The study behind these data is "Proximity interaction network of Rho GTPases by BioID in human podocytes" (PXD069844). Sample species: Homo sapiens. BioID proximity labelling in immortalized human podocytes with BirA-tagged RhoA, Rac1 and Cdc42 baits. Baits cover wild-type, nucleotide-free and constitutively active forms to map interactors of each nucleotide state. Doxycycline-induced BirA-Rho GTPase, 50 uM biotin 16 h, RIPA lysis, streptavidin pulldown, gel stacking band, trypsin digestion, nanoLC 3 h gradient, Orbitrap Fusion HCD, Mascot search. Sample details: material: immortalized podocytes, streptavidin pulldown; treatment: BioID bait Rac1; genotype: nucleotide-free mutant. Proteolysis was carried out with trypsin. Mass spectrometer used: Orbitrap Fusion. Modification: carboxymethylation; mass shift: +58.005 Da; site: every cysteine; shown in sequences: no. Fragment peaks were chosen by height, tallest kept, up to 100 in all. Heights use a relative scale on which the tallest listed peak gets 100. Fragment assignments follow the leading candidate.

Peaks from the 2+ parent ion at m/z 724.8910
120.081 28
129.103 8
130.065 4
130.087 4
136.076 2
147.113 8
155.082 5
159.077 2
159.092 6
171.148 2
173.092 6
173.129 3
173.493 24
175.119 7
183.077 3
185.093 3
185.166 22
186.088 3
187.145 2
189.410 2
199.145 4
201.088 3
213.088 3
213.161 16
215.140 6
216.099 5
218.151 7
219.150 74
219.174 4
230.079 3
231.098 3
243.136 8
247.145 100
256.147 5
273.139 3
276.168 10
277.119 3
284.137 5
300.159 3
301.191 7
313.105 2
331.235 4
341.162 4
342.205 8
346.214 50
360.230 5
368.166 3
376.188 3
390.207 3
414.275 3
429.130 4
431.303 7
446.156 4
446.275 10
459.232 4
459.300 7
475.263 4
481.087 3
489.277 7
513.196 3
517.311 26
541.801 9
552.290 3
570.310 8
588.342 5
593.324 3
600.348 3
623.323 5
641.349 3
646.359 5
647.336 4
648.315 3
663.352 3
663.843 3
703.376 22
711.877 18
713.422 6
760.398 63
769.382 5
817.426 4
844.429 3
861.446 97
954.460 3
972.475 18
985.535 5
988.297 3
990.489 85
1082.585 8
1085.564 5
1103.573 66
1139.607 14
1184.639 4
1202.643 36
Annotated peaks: 247.145: b2; 861.446: y9; 990.489: y10; 219.150: a2; 1103.573: y11; 760.398: y8; 346.214: b3; 1202.643: y12; 120.081: immonium F; 517.311: y5; 703.376: y7; 185.166: internal-VL-CO; 972.475: y10-H2O; 213.161: internal-VL; 446.275: y4; 276.168: y2; 342.205: internal-VLE; 243.136: internal-LE; 175.119: y1; 431.303: a4; 459.300: b4; 215.140: internal-IT; 173.092: internal-EA-CO; 216.099: internal-TGG; 1085.564: y11-H2O; 646.359: y6; 588.342: b5; 199.145: internal-VV; 1184.639: y12-H2O; 552.290: y11^2; 213.088: internal-ET-H2O; 201.088: internal-EA; 231.098: internal-ET; 183.077: internal-EA-H2O; 187.145: internal-IT-CO; 159.077: internal-TG; 171.148: internal-VV-CO
Ranking:
- FVVLETGGEAGITR: 0.99
Mods: none; Error: +0.2 ppm; Explained intensity: 74%; Bonds covered: 11 of 13; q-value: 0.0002; From protein: Zinc finger CCCH-type antiviral protein 1 (ZC3HAV1, Q7Z2W4); Organism: Homo sapiens; Precursor neutral mass: 1447.767 Da; Order not fixed by the main ion series: F1-V2, G11-I12